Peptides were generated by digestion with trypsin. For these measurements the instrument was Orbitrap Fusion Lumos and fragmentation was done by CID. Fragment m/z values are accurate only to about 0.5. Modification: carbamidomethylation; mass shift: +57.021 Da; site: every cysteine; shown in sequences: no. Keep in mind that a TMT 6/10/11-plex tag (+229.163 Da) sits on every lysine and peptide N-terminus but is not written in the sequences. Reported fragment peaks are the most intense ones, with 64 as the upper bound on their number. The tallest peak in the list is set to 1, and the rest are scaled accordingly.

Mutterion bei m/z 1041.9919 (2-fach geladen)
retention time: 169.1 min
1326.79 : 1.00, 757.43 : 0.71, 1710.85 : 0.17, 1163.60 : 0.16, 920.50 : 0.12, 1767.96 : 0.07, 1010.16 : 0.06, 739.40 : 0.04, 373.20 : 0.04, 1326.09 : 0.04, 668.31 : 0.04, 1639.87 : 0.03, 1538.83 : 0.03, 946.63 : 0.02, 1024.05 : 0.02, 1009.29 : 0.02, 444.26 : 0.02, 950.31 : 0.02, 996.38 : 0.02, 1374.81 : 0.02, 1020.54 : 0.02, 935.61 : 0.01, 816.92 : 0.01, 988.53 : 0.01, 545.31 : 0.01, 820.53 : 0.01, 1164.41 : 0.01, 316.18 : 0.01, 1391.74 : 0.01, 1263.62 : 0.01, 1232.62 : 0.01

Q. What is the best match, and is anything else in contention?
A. SDLFQDDLYPDTAGPEA
How sure: 99%
Next best: none

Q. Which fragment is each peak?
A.
316.18  y3
373.20  y4
444.26  y5
757.43  y8
920.50  y9
820.53  b5
1163.60  b8
1326.79  b9
1639.87  b12
1710.85  b13
1767.96  b14
739.40  y8-H2O
1164.41  b8 iso1